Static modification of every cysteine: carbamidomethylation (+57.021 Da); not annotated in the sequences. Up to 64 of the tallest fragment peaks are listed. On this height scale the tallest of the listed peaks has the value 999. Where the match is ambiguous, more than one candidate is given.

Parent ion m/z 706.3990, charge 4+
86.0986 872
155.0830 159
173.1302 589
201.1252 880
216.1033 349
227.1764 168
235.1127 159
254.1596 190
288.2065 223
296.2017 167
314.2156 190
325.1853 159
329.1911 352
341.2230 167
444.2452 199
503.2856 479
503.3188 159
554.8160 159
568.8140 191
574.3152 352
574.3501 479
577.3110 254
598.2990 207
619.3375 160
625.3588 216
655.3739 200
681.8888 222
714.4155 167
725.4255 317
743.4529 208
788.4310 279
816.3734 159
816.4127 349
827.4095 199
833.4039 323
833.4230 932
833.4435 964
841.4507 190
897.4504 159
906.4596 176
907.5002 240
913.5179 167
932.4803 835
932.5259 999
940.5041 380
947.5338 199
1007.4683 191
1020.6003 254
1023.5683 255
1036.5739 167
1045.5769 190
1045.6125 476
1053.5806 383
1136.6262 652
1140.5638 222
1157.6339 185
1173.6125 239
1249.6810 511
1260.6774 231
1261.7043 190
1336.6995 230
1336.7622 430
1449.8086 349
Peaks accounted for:
288.2065  y2 +LR
503.2856  y4 +SQ
833.4230  y7 +QMA
932.4803  y8 +V
1045.5769  y9 +L
1260.6774  y11 +SQ
1023.5683  y18++
201.1252  b2 +SI
1053.5806  b9
619.3375  b11++ +SP
1336.6995  b12 +V
1449.8086  b13 +L
816.4127  y7-NH3
296.2017  b3-H2O
173.1302  a2
598.2990  internal-PHLYS
86.0986  L/I immonium
Proposed peptides:
* SILTQPHLYSPVLISQLVQMASQLR [99%]
Modifications: none; Elemental formula: C127H212N34O36S; Precursor error: +5.1 ppm; Bonds covered: 12 of 24; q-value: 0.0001; From protein: Protein transport protein Sec16A (SEC16A, O15027); Organism: Homo sapiens; Measured neutral mass: 2821.567 Da; Order taken from the database: S1-I2, L3-H7, L8-Y9, S10-P11, S15-Q16, Q19-A21, S22-Q23, L24-R25

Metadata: The sample under study is from Homo sapiens. The proteins underwent trypsin digestion. Instrument used: TripleTOF 5600.